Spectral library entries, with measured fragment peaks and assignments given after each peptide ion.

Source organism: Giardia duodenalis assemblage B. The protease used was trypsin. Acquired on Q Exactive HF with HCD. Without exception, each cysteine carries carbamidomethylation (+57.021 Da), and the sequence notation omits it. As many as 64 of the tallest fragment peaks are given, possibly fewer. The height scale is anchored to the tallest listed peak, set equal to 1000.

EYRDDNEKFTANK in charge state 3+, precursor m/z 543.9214
(120.0810,136) immonium F;
(129.1023,1000) y1-H2O;
(129.1136,24) immonium R;
(130.0863,177) y1-NH3;
(136.0755,77) immonium Y;
(139.0864,26);
(141.1022,30);
(143.0818,24);
(147.1128,193) y1;
(158.0920,23);
(173.0920,33) internal-TA;
(175.1183,35);
(185.0557,29);
(209.0916,32);
(217.0549,76);
(217.0808,25);
(221.1284,41) internal-FT-CO;
(226.1187,195);
(230.0760,38) internal-DN;
(230.1120,23);
(240.1335,69);
(244.1289,85) y2-NH3;
(247.1073,33);
(249.1234,52) internal-FT;
(250.0850,48);
(261.1543,118) y2;
(265.1194,32) a2;
(272.1700,34);
(295.1092,24);
(297.1551,38);
(302.1494,32);
(302.3393,35);
(332.1921,78) y3;
(433.2400,113) y4;
(435.1891,33);
(499.2041,29);
(500.9030,25);
(501.2433,28);
(515.3100,36);
(537.9164,32) precursor-H2O+++;
(538.2498,39) precursor-NH3+++;
(562.2983,30) y5-H2O;
(563.2816,46) y5-NH3;
(564.2446,34) b4;
(580.3091,257) y5;
(590.2538,51) b9-H2O++;
(615.8124,45);
(627.3224,39);
(661.2606,50) b5-H2O;
(679.2684,129) b5;
(702.3325,22);
(708.4039,59) y6;
(775.2968,51) b6-H2O;
(776.2874,36) b6-NH3;
(793.3093,159) b6;
(842.4509,34);
(870.4518,33);
(894.3583,87) a7;
(904.3340,66);
(921.3756,28);
(922.3536,186) b7;
(939.3767,85);
(957.4942,56);
(1050.4418,53) b8
Assignment confidence: 99%

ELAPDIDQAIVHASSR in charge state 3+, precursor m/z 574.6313
(120.0807,583);
(129.1021,318);
(131.0813,187);
(136.0755,937);
(141.0660,399);
(147.1127,180);
(159.0760,408);
(175.1184,610) y1;
(185.0915,180);
(187.0710,200);
(197.1282,186);
(200.1393,295);
(201.1232,291);
(213.0862,591);
(215.1386,761) a2;
(217.0630,229);
(217.0900,284);
(225.1230,162) b2-H2O;
(233.1646,259);
(243.1332,525) b2;
(244.1644,377);
(247.1081,170);
(261.1578,171);
(270.1079,297);
(279.1433,155) y5++;
(284.1237,156) internal-APD;
(302.3177,144);
(317.1931,246);
(324.1446,229);
(349.1826,140) y3;
(420.2180,326) y4;
(441.1981,226) internal-PDID;
(446.2343,557);
(470.2424,471) y13+++;
(471.1996,168);
(488.3175,311);
(542.2748,226) y10++;
(546.2600,193);
(557.2800,479) y5;
(577.2761,1000);
(587.3845,412);
(588.3911,528);
(598.8231,182) y11++;
(640.2929,195) internal-PDIDQA;
(645.3239,176);
(656.3423,679) y6;
(686.4513,167);
(687.4603,324);
(690.3621,657);
(695.2870,558);
(704.8615,329) y13++;
(746.8774,244);
(761.3956,411);
(769.4263,361) y7;
(787.5081,141);
(788.5089,490);
(840.4628,355) y8;
(847.4631,166);
(848.4537,163);
(859.5353,269);
(941.3903,173);
(968.5373,152) y9;
(988.5776,149);
(1083.5394,241) y10
Assignment confidence: 99%

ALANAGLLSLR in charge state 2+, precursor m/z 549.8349
(84.0450,60);
(84.0814,181);
(86.0909,36);
(86.0970,1000) immonium L/I;
(102.0555,62);
(104.0534,138);
(110.0716,279);
(120.0808,193);
(129.0660,35) internal-AG;
(129.1023,445);
(130.0649,57);
(130.0860,102);
(131.0813,75);
(136.0756,189);
(141.0658,57);
(143.1177,39);
(147.1131,125);
(157.1334,989) a2;
(158.0926,81) y1-NH3;
(159.0762,118);
(159.0919,149);
(169.0614,57);
(173.1283,66) internal-LS-CO;
(175.1194,220) y1;
(183.1490,38);
(185.1284,774) b2;
(186.0869,167) internal-AN;
(187.0878,43) internal-AN isotope;
(201.1243,46) internal-LS;
(211.1440,65);
(213.0874,34);
(215.1389,40);
(240.1341,65);
(242.1507,43) internal-AGL;
(256.1661,131) b3;
(257.1235,66) internal-ANA;
(287.1356,52);
(288.2027,50) y2;
(297.1183,71);
(302.3096,41);
(302.3513,56);
(325.1861,60);
(328.1620,35);
(353.1797,56) b4-NH3;
(358.2091,36) y3-NH3;
(370.2079,41) b4;
(375.2379,123) y3;
(382.2108,37);
(396.2267,41);
(441.2459,55) b5;
(488.3217,196) y4;
(538.2606,55);
(601.3877,125);
(658.3047,39);
(658.4246,598) y6;
(700.4329,137);
(729.4610,328) y7;
(745.2956,34);
(826.4614,57);
(843.5032,356) y8;
(870.5280,40);
(897.5106,124) y9-NH3;
(914.5410,461) y9;
(915.5195,67)
Assignment confidence: 99%

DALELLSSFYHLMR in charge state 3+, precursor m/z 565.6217
(120.0810,302) immonium F;
(129.1023,110);
(136.0761,150) immonium Y;
(141.0658,122);
(143.1178,82);
(147.1131,50);
(157.1335,85) internal-AL-CO;
(159.0764,772) a2;
(171.1135,72);
(173.1284,124) internal-LS-CO;
(175.1191,255) y1;
(181.0967,69);
(183.1135,54) internal-LS-H2O;
(185.1290,61) internal-AL;
(185.1650,56);
(187.0712,764) b2;
(187.1440,52);
(197.1283,138);
(199.1073,61);
(199.1806,458) internal-LL-CO;
(201.1232,263) internal-LS;
(207.1131,48);
(215.1389,734) internal-LE-CO;
(215.9013,329);
(225.1223,78) internal-LE-H2O;
(227.1759,170) internal-LL;
(229.1178,57);
(243.1337,925) internal-LE;
(254.1500,58);
(255.1329,66);
(270.1444,56) y4-NH3++;
(272.1625,87) a3;
(278.6550,117) y4++;
(280.1659,48);
(282.1448,51) b3-H2O;
(298.1763,51);
(300.1549,334) b3;
(302.3245,125);
(304.1281,61) internal-SSF-H2O;
(306.1587,223) y2;
(322.1394,57) internal-SSF;
(338.2074,64) internal-LEL-H2O;
(356.2166,239) internal-LEL;
(360.1845,50) y5++;
(419.2442,242) y3;
(425.2383,48);
(429.1964,111) b4;
(433.7199,57) y6++;
(477.2363,122) y7++;
(520.7536,352) y8++;
(556.3019,484) y4;
(577.2947,233) y9++;
(622.2620,55);
(633.8373,96) y10++;
(689.3534,91) y11-H2O++;
(719.3649,448) y5;
(720.3809,230);
(735.3516,66);
(745.4429,52);
(866.4304,302) y6;
(953.4636,439) y7;
(1040.2622,58);
(1040.4989,1000) y8;
(1153.5828,302) y9
Assignment confidence: 99%

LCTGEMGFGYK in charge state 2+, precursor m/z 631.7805
(102.0552,29) immonium E;
(104.0533,44) immonium M;
(109.9343,39);
(120.0810,108) immonium F;
(129.1020,93) y1-H2O;
(130.0860,95) y1-NH3;
(131.1179,856);
(133.0428,118) immonium C(cam);
(136.0757,68) immonium Y;
(147.1125,156) y1;
(155.1175,57);
(157.1332,163);
(159.0768,44) internal-TG;
(171.0768,77);
(171.1492,485);
(175.1060,32);
(183.1125,54);
(187.0715,31) internal-GE;
(199.1438,287);
(203.1030,31);
(212.1032,30);
(215.1030,56);
(216.6484,194);
(218.1517,31);
(234.0908,97) internal-CT-CO;
(240.0662,27);
(246.1270,216) a2;
(257.0949,246);
(262.0866,74) internal-CT;
(270.1082,35) internal-TGE-H2O;
(274.1216,427) b2;
(284.1611,125);
(288.1185,43) internal-TGE;
(302.3351,79);
(310.1761,57) y2;
(311.1696,53);
(362.1726,34);
(367.1970,257) y3;
(393.1561,36) internal-MGFG;
(448.1481,43) internal-CTGE;
(461.2413,35);
(486.2196,110) y9-H2O++;
(514.2666,92) y4;
(520.7258,121);
(528.3163,126);
(566.2336,39) y10-H2O++;
(571.2878,290) y5;
(575.2446,54);
(605.2272,31);
(615.3495,56);
(662.2527,47);
(702.3261,351) y6;
(825.3140,43);
(831.3670,100) y7;
(849.4456,90);
(888.3919,523) y8;
(964.4792,129);
(965.4691,46);
(971.4228,66) y9-H2O;
(989.4376,1000) y9;
(1023.4053,44);
(1059.4940,43);
(1063.5409,178);
(1149.4694,151) y10
Assignment confidence: 99%